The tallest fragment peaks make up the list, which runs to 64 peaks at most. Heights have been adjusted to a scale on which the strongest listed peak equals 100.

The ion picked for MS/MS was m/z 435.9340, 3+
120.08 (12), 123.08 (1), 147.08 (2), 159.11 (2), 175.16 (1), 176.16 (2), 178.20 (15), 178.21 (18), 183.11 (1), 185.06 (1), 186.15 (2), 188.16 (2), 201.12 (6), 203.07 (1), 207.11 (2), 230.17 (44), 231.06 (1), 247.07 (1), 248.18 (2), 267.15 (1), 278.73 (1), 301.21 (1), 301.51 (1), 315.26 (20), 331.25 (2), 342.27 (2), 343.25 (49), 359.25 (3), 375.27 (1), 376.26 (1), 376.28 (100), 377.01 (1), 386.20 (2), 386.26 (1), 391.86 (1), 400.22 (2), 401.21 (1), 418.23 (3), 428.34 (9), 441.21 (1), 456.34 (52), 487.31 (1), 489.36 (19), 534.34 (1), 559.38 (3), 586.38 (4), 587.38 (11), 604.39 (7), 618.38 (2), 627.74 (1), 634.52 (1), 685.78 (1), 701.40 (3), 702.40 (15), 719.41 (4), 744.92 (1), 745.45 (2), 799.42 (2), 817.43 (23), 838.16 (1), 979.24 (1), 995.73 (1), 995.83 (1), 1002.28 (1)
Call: (tmt)-LLMDDLK(tmt)
Confidence in the match: 0.98
PTMs: a TMT 6/10/11-plex tag on the N-terminus and a TMT 6/10/11-plex tag on K7; Precursor error: +1.7 ppm; Explained intensity: 77%; Bond coverage: 6 of 6; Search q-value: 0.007; Protein: Long-chain-fatty-acid--CoA ligase 1 (Acsl1, P41216); Taxon: Mus musculus; Observed mass: 1304.780 Da
Ion assignments:
120.08 12 unknown
123.08 1 unknown
147.08 2 unknown
159.11 2 unknown
175.16 1 unknown
176.16 2 unknown
178.20 15 unknown
178.21 18 unknown
183.11 1 unknown
185.06 1 unknown
186.15 2 unknown
188.16 2 unknown
201.12 6 unknown
203.07 1 int. DD-CO
207.11 2 unknown
230.17 44 cleaved tag
231.06 1 int. DD
247.07 1 int. MD
248.18 2 unknown
267.15 1 unknown
278.73 1 unknown
301.21 1 unknown
301.51 1 unknown
315.26 20 a1
331.25 2 unknown
342.27 2 unknown
343.25 49 b1
359.25 3 y1-NH3
375.27 1 unknown
376.26 1 unknown
376.28 100 y1
377.01 1 unknown
386.20 2 unknown
386.26 1 unknown
391.86 1 unknown
400.22 2 unknown
401.21 1 unknown
418.23 3 unknown
428.34 9 a2
441.21 1 unknown
456.34 52 b2
487.31 1 unknown
489.36 19 y2
534.34 1 unknown
559.38 3 a3
586.38 4 y3-H2O
587.38 11 b3
604.39 7 y3
618.38 2 unknown
627.74 1 unknown
634.52 1 unknown
685.78 1 unknown
701.40 3 y4-H2O
702.40 15 b4
719.41 4 y4
744.92 1 unknown
745.45 2 unknown
799.42 2 b5-H2O
817.43 23 b5
838.16 1 unknown
979.24 1 unknown
995.73 1 unknown
995.83 1 unknown
1002.28 1 unknown

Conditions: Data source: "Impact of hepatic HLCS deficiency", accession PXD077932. The sample was obtained from Mus musculus. Conditions of this sample: run type: fraction series; material: liver; genotype: Hlcs floxed; time: 24 h fasted; tmt mix: eGFP-injected control and iCre-injected Hlcs liver knockout; fraction: 9. Proteins were cut into peptides with trypsin. The instrument in this experiment was Orbitrap Fusion Lumos; ions were fragmented by HCD.